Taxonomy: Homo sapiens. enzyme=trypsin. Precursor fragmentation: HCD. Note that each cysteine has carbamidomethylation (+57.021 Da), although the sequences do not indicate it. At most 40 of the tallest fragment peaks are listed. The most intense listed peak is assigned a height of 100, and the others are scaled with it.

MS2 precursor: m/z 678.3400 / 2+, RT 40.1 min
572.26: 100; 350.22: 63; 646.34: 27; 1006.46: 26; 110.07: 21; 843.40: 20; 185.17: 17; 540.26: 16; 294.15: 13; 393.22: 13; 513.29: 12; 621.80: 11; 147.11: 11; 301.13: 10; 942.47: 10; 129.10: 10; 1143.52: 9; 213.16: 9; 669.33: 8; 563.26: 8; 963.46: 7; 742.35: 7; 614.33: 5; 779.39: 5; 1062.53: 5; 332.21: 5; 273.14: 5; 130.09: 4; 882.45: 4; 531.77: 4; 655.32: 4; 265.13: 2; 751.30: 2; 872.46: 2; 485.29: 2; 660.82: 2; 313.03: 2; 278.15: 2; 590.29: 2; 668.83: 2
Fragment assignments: 147.11 y1 +K, 294.15 y2 +M(ox), 393.22 y3 +V, 655.32 y5 +FD, 742.35 y6 +S, 843.40 y7 +T, 1006.46 y8 +Y, 1143.52 y9 +H, 572.26 y9++, 621.80 y10++ +V, 213.16 b2 +IV, 350.22 b3 +H, 513.29 b4 +Y, 614.33 b5 +T, 963.46 b8 +SFD, 1062.53 b9 +V, 531.77 b9++, 129.10 y1-H2O, 130.09 y1-NH3, 942.47 y8-CH4SO, 540.26 y9-CH4SO++, 563.26 y9-H2O++, 332.21 b3-H2O, 185.17 a2, 485.29 a4, 646.34 parent-CH4SO++, 669.33 parent-H2O++, 273.14 int. HY-CO, 301.13 int. HY, 110.07 immonium H
Proposed peptides:
- IVHYTSFDVM(ox)K 99%
Mods: oxidation on M10; Molecular formula: C62H94N14O18S; Theoretical neutral mass: 1354.6591 Da; Explained intensity: 95%; Bond coverage: 9 of 10; Protein match: Sulfotransferase 1C4 (SULT1C4, O75897); Observed mass: 1354.665 Da